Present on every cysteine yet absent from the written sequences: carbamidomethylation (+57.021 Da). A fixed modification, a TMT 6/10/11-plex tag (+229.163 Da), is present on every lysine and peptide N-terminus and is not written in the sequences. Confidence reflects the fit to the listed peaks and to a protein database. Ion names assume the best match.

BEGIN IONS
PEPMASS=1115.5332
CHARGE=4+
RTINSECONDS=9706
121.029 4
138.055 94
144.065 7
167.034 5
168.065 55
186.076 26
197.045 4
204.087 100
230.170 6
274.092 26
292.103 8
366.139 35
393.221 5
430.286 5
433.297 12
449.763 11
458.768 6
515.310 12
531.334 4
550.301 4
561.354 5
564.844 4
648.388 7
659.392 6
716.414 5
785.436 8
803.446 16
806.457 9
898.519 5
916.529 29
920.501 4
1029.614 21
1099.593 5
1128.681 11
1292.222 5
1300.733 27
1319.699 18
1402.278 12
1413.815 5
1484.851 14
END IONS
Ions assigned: none
Peptide: unidentified
Precursor neutral mass: 4458.104 Da

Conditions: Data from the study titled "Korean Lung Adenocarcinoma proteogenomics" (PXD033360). Species sampled: Homo sapiens. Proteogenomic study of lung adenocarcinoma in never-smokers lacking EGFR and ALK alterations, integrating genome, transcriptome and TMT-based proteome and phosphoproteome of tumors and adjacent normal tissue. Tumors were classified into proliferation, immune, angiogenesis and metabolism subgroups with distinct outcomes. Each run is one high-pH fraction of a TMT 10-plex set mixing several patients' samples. Experimental condition: material: lung tissue; clinical group: never-smoker lung adenocarcinoma without EGFR or ALK alteration; extract: tryptic peptides, high-pH reversed-phase fraction, global proteome; fraction: 21. Protein cleavage by trypsin. Instrument: Q Exactive (fragmentation by HCD).